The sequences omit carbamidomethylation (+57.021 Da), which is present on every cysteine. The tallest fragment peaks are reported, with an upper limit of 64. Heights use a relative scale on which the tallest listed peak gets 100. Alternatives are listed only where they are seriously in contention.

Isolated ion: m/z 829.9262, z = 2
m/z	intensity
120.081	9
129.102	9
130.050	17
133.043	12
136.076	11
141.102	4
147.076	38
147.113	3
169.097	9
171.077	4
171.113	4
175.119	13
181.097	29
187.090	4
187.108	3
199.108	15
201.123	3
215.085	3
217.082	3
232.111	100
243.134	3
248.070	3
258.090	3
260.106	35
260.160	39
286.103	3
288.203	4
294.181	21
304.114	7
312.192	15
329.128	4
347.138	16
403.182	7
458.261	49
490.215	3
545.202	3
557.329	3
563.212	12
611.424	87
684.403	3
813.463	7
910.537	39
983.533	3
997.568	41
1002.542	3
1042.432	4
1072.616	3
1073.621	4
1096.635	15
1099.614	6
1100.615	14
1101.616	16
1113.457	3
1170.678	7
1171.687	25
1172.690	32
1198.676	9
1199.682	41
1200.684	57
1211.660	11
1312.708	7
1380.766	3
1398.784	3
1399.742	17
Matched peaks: y1 (175.12), y2 (288.20), y5 (611.42), y8 (910.54), y9 (997.57), y10 (1096.64), y11 (1211.66), y12 (1312.71), y13 (1399.74), b2 (260.11), b3 (347.14), b5 (563.21), b3-H2O (329.13), b5-H2O (545.20), a1 (133.04), a2 (232.11), internal VS-H2O (169.10), internal VS (187.11), internal TD (217.08), internal STD-H2O (286.10), internal STD (304.11), internal VSTD (403.18)
Sequence: CVSTDVSPSDPLILR
Match probability: 99%
Mods: only the fixed ones; Bonds covered: 9 of 14; Neutral mass: 1657.838 Da

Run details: The peptides come from proteins digested with trypsin. Instrument: Q Exactive.